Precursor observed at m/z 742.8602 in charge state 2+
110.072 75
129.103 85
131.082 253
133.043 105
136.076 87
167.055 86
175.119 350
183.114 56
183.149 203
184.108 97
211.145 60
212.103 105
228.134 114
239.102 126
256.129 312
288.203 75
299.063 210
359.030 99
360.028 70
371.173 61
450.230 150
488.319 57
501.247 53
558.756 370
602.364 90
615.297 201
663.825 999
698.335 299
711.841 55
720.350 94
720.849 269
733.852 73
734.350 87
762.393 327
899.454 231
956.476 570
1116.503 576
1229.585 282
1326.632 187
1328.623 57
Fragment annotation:
175.119,y1 +R
288.203,y2 +I
488.319,y4 +SI
602.364,y5 +N
762.393,y6 +C(+57.02)
899.454,y7 +H
450.230,y7^2+
956.476,y8 +G
1116.503,y9 +C(+57.02)
558.756,y9^2+
1229.585,y10 +L
615.297,y10^2+
1326.632,y11 +P
663.825,y11^2+
256.129,b2 +(+57.02)-TP
131.082,a1
228.134,a2
733.852,parent-18^2+
734.350,parent-17^2+
183.149,internal-PL-28
211.145,internal-PL
371.173,internal-PLC(+57.02)
110.072,H immonium
133.043,C(cam) immonium
Proposed peptide: (+57.02)-TPLC(+57.02)GHC(+57.02)NSIIR (confidence 0.80)
Precursor neutral mass: 1483.706 Da

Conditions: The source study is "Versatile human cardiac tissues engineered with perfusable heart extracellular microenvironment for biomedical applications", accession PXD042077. Sample organism: Sus scrofa domesticus. Recorded for this sample: material: decellularized heart extracellular matrix hydrogel. Proteins were proteolysed with trypsin. Peptides were fragmented with HCD and the spectra were recorded on Q Exactive HF.